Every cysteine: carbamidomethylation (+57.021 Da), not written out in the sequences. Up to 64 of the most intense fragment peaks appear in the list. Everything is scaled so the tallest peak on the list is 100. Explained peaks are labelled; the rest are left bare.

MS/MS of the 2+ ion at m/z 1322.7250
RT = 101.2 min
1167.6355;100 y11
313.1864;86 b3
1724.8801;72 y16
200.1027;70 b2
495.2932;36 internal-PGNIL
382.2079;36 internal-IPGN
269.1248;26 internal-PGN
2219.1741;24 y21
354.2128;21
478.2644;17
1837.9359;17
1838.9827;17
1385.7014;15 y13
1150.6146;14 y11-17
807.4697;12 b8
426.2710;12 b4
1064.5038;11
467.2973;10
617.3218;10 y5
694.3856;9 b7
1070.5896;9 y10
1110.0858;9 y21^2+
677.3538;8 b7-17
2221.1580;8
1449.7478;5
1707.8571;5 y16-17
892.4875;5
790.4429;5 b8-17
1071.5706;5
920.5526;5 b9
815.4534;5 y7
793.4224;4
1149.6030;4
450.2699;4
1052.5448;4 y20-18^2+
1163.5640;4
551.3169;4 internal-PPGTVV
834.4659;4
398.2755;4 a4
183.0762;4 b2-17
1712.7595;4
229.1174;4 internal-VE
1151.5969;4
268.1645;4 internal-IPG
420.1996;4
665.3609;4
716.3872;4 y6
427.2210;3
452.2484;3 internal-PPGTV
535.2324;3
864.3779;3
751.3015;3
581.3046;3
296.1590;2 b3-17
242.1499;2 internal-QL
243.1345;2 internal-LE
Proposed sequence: AQLIPGNILPLESMPPGTVVNQVEK (0.99)
Modifications: none; Monoisotopic mass: 2643.4306 Da; Mass error: +1.8 ppm; Backbone bonds with an ion: 12 of 24; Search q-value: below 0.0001; Protein's organism: Phaeocystis antarctica; Neutral mass: 2643.435 Da; Order taken from the database: A1-Q2, P5-N7, P10-E12, S13-M14, P16-T18, N21-K25

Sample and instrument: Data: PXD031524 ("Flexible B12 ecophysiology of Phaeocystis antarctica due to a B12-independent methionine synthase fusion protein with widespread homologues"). Organism of origin: Phaeocystis antarctica. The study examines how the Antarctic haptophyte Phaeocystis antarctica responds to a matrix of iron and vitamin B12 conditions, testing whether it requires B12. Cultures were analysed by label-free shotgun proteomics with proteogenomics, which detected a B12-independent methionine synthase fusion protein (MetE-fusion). Digestion protease: trypsin. The data come from Q Exactive.